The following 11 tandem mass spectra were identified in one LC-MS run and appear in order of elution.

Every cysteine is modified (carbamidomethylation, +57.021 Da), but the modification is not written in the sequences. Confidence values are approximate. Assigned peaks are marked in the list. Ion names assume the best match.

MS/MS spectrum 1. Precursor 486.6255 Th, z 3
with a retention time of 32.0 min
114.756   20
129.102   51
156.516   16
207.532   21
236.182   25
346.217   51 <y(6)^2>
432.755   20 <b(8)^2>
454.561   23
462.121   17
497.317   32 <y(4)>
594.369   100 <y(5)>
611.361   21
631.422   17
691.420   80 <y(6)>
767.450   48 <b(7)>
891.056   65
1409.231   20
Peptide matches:
1) GRKPAEKPPPKPR: 0.90
Elemental formula: C65H112N22O16 | Share of listed intensity explained: 53% | Cleavages seen: 3 of 12 | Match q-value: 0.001

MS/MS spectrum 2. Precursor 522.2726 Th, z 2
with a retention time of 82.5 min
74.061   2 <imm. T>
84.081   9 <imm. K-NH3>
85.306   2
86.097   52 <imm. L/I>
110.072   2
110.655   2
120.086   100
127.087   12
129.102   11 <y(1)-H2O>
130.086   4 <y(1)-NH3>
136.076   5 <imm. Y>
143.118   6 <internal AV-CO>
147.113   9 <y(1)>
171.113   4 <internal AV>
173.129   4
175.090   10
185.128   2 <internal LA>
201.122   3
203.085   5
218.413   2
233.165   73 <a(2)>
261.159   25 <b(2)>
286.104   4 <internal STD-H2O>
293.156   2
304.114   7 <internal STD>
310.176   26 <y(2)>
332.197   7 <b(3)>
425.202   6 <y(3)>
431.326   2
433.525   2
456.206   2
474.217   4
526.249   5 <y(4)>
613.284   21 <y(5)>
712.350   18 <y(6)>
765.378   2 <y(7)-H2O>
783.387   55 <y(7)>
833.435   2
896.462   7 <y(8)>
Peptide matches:
1) FLAVSTDYK: 0.99
Elemental formula: C49H74N10O15 | Share of listed intensity explained: 70% | Cleavages seen: 8 of 8 | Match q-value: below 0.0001

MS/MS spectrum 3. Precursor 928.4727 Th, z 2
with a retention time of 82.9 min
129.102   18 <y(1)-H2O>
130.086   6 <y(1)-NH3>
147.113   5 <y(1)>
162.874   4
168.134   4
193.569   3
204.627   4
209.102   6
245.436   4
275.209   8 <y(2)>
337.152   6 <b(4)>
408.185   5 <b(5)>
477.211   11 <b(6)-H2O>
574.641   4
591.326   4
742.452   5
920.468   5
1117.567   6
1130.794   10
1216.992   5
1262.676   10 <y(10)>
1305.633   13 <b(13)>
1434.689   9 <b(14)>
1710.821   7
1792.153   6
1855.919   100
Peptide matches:
1) [Gln->pyro-Glu]-QAGPASVPLRTEDEFKK: 0.90
Elemental formula: C82H130N22O27 | Share of listed intensity explained: 34% | Cleavages seen: 7 of 16 | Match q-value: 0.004

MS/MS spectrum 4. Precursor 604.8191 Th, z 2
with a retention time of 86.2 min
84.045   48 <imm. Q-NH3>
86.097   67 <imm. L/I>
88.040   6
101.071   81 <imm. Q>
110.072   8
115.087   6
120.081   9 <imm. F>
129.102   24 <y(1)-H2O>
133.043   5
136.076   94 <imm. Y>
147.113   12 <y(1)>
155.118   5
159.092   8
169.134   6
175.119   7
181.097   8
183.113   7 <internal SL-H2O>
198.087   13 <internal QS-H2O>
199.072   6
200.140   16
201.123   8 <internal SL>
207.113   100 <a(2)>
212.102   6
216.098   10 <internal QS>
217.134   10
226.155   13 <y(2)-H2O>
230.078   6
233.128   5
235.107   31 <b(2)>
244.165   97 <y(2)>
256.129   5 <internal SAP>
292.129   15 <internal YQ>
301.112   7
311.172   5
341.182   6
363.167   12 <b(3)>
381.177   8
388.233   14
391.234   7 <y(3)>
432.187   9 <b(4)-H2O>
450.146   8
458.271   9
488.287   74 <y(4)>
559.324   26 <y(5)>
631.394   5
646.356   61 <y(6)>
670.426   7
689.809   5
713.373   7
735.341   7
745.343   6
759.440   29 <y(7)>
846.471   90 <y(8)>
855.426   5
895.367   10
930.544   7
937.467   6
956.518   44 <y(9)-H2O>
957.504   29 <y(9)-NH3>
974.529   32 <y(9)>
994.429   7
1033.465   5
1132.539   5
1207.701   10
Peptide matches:
1) AYQSLSAPFPK: 0.99
Elemental formula: C57H85N13O16 | Share of listed intensity explained: 80% | Cleavages seen: 9 of 10 | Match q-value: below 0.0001

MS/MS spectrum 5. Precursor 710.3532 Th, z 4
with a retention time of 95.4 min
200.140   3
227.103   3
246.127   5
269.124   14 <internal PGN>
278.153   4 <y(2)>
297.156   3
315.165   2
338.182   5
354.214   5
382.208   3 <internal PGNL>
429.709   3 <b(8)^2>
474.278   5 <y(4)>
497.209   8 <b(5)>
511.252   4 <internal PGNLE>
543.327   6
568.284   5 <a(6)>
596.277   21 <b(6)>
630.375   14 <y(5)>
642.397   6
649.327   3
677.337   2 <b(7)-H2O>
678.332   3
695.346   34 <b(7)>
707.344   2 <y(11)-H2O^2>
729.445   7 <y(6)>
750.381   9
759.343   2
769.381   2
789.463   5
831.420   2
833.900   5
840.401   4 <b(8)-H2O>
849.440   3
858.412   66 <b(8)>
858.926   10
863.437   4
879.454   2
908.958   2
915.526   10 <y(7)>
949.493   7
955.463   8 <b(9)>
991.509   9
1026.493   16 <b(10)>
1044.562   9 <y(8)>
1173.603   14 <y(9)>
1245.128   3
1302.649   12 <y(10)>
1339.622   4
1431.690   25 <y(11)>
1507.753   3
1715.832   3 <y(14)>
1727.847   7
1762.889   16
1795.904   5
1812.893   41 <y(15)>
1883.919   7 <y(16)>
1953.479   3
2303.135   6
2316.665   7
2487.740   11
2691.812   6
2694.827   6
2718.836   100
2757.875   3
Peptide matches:
1) SNASHVVYPAPGNLEEEEWVRPVMK: 0.99
Elemental formula: C126H192N34O39S | Share of listed intensity explained: 54% | Cleavages seen: 16 of 24 | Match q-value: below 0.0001

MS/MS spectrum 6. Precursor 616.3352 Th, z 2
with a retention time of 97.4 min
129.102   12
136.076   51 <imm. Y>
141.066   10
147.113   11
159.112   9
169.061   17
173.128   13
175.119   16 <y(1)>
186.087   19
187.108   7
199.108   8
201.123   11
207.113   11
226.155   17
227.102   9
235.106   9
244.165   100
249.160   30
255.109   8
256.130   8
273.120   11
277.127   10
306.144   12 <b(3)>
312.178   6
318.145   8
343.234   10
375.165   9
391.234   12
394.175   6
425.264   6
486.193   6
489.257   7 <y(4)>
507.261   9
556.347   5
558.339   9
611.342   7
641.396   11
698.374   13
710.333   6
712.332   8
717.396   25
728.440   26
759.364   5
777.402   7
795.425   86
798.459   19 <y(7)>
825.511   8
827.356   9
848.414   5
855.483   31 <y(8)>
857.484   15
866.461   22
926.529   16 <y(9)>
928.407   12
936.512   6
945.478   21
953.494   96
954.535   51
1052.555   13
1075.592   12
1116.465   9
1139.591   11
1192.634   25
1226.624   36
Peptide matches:
1) AAYAGPLVWGAR: 0.90
Elemental formula: C58H86N16O14 | Share of listed intensity explained: 14% | Cleavages seen: 5 of 11 | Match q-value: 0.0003
Apparently also in the isolation window: ANSFTVSSVSAPSWLHR [z=3] - b(2) 186.087, b(3) 273.120, y(2) 312.178, y(3) 425.264, y(4) 611.342, y(5) 698.374, y(6) 795.425, y(7) 866.461, y(8) 953.494, y(10) 1139.591, y(11) 1226.624

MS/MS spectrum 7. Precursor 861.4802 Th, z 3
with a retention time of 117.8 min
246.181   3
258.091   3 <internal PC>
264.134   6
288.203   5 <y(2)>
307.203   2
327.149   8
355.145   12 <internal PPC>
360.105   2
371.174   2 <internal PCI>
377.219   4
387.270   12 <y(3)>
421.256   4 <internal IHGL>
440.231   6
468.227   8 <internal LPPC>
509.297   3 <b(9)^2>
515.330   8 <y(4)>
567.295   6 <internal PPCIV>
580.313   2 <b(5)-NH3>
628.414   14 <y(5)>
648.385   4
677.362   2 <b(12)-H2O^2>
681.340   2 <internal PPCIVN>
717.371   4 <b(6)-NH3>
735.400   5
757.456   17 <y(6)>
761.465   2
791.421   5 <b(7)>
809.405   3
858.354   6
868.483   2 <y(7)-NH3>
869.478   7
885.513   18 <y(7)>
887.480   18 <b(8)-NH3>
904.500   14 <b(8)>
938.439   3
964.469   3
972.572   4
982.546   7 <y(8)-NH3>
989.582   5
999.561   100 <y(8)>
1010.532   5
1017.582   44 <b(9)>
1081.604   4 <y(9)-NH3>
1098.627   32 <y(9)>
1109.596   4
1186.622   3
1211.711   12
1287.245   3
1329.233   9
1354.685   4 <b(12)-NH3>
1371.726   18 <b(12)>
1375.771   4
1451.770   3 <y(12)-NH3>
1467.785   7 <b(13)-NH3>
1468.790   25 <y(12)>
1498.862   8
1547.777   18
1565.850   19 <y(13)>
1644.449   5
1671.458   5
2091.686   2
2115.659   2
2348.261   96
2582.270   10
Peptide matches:
1) QQLNIHGLLPPCIVNQEIQVLR: 0.99
Elemental formula: C114H192N34O32S | Share of listed intensity explained: 62% | Cleavages seen: 13 of 21 | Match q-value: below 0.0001

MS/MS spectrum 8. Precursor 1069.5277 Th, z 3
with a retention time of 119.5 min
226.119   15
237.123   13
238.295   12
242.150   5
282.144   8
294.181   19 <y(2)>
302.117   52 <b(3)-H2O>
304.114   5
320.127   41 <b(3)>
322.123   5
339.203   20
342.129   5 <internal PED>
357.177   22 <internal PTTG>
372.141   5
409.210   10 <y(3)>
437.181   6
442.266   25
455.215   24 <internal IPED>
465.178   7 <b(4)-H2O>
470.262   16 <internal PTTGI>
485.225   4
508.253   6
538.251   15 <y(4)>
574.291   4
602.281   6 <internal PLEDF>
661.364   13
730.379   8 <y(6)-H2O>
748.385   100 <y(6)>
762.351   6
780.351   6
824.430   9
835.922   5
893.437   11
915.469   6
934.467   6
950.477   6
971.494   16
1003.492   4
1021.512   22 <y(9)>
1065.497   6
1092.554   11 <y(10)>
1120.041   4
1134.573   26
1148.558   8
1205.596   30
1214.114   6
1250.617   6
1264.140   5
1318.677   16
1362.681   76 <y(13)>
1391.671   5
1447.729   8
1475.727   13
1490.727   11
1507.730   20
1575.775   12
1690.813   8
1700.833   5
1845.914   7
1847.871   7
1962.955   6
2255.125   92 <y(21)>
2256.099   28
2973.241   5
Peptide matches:
1) SMTYPTTGIPEDTLSHIGNVASSVPLEDFK: 0.90
Elemental formula: C141H220N34O49S | Share of listed intensity explained: 53% | Cleavages seen: 9 of 29 | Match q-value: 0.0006

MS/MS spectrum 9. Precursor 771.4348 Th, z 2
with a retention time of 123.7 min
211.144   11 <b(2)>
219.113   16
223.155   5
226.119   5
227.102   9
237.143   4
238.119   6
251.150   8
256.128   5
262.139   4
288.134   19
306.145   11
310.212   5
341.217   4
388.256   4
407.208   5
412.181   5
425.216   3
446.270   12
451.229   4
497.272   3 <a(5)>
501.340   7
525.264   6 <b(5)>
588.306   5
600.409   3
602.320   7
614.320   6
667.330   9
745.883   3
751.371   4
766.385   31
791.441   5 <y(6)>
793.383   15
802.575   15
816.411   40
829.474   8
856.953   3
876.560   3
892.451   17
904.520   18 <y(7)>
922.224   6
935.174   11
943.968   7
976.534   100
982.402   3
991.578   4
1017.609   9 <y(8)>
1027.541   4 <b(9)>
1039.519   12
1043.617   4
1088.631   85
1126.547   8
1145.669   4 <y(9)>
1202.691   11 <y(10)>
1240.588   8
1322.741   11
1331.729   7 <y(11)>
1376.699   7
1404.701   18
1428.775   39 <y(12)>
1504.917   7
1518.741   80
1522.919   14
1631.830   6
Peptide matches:
1) IPEGQILFENLLR: 0.90
Elemental formula: C71H116N18O20 | Share of listed intensity explained: 14% | Cleavages seen: 8 of 12 | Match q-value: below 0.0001
Apparently also in the isolation window: GIMNSFVNDIFER [z=2] - y(3) 451.229, y(6) 793.383, y(7) 892.451, y(8) 1039.519, y(9) 1126.547, y(10) 1240.588

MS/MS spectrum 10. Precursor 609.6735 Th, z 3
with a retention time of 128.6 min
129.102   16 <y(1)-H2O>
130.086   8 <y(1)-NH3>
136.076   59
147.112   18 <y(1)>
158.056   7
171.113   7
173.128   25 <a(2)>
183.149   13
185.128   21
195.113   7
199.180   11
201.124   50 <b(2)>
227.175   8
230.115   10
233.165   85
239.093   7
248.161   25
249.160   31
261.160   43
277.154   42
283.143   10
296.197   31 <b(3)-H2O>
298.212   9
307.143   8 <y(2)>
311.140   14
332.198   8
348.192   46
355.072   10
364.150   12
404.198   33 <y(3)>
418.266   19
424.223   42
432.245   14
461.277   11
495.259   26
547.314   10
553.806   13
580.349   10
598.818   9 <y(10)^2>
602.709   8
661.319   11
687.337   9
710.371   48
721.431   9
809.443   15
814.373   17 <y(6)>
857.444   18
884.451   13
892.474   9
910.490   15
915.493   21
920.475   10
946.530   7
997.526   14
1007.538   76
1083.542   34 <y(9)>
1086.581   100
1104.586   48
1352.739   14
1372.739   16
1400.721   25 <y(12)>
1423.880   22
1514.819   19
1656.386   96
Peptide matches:
1) ISLLGFLGLVHCLPCK: 0.99
Elemental formula: C84H139N21O20S2 | Share of listed intensity explained: 18% | Cleavages seen: 8 of 15 | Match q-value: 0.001

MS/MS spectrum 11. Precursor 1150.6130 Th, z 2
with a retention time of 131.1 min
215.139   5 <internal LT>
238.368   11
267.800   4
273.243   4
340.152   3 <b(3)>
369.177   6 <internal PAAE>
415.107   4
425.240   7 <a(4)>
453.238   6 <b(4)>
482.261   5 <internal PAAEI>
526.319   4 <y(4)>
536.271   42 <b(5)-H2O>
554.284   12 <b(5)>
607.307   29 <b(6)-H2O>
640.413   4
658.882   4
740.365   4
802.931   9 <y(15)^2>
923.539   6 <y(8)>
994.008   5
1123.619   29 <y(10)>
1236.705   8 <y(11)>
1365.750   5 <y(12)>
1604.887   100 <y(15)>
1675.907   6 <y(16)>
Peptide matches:
1) [Gln->pyro-Glu]-QDLLTAAPAAEIAEGLNLHTIR: 0.90
Elemental formula: C101H166N28O33 | Share of listed intensity explained: 88% | Cleavages seen: 10 of 21 | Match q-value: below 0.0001

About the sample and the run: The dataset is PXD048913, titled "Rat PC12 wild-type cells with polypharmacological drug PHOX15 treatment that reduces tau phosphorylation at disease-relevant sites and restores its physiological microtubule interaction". The sample was prepared from Rattus norvegicus. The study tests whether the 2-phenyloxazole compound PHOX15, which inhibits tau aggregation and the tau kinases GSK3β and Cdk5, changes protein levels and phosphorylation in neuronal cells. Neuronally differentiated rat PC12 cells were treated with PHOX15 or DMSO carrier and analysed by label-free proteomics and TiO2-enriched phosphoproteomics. Cleavage enzyme: trypsin. Spectra from Q Exactive.